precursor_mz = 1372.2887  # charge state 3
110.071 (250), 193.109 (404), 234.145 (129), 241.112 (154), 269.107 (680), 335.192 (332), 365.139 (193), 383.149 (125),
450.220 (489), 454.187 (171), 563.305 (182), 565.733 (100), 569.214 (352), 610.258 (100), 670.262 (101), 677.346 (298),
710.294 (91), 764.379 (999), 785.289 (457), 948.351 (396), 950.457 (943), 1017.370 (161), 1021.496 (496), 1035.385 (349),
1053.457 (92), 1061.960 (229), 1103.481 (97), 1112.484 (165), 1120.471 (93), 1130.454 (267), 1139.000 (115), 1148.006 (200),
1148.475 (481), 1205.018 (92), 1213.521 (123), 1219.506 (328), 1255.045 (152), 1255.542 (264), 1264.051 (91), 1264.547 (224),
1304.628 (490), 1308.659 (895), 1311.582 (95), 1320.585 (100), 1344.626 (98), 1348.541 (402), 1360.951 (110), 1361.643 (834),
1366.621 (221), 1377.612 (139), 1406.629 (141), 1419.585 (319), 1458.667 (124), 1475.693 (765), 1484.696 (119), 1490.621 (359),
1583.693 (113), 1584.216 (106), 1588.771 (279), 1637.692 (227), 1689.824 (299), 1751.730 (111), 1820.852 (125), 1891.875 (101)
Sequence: HMNADTDYSIAEAAFNK(cam)GETAMTINGPWAWSNIDTSK
Estimated confidence: 0.55
Runners-up: HMNADTDYSIAEAAFNKGE(cam)TAMTINGPWAWSNIDTSK (prob. 0.20)
The peaks do not settle the modification site.
Measured neutral mass: 4113.844 Da
Peak annotations (best match):
110.071 (250) (H immonium), 193.109 (404) (none), 234.145 (129) (y2+), 241.112 (154) (a2+), 269.107 (680) (b2+), 335.192 (332) (y3+), 365.139 (193) (b3-H2O+), 383.149 (125) (b3+),
450.220 (489) (y4+), 454.187 (171) (b4+), 563.305 (182) (y5+), 565.733 (100) (b10-H2O++), 569.214 (352) (b5+), 610.258 (100) (b11++), 670.262 (101) (b6+), 677.346 (298) (y6+),
710.294 (91) (b13++), 764.379 (999) (y7+), 785.289 (457) (b7+), 948.351 (396) (b8+), 950.457 (943) (y8+), 1017.370 (161) (b9-H2O+), 1021.496 (496) (y9+), 1035.385 (349) (b9+),
1053.457 (92) (b19-NH3++), 1061.960 (229) (b19++), 1103.481 (97) (b20-H2O++), 1112.484 (165) (b20++), 1120.471 (93) (a10+), 1130.454 (267) (b10-H2O+), 1139.000 (115) (b21-H2O++), 1148.006 (200) (b21++),
1148.475 (481) (b10+), 1205.018 (92) (b22-NH3++), 1213.521 (123) (b22++), 1219.506 (328) (b11+), 1255.045 (152) (b23-H2O++), 1255.542 (264) (b23-NH3++), 1264.051 (91) (b23++), 1264.547 (224) (b23++ iso1),
1304.628 (490) (y11+), 1308.659 (895) (none), 1311.582 (95) (b24-H2O++), 1320.585 (100) (b24++), 1344.626 (98) (y12-NH3+), 1348.541 (402) (b12+), 1360.951 (110) (none), 1361.643 (834) (y12+),
1366.621 (221) (p-NH3+++), 1377.612 (139) (b25++), 1406.629 (141) (none), 1419.585 (319) (b13+), 1458.667 (124) (y13-NH3+), 1475.693 (765) (y13+), 1484.696 (119) (none), 1490.621 (359) (b14+),
1583.693 (113) (none), 1584.216 (106) (none), 1588.771 (279) (y14+), 1637.692 (227) (b15+), 1689.824 (299) (y15+), 1751.730 (111) (b16+), 1820.852 (125) (y16+), 1891.875 (101) (none)

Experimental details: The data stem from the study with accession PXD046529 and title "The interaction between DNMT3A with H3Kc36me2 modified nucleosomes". Sample: Homo sapiens. Sample details: material: recombinant DNMT3A1 (1-427) in complex with H3Kc36me2 nucleosomes; treatment: EDC/sulfo-NHS cross-linking; extract: gel bands above DNMT3A1 1-427, tryptic digest. Proteolysis: trypsin. The instrument used was Orbitrap Fusion Lumos.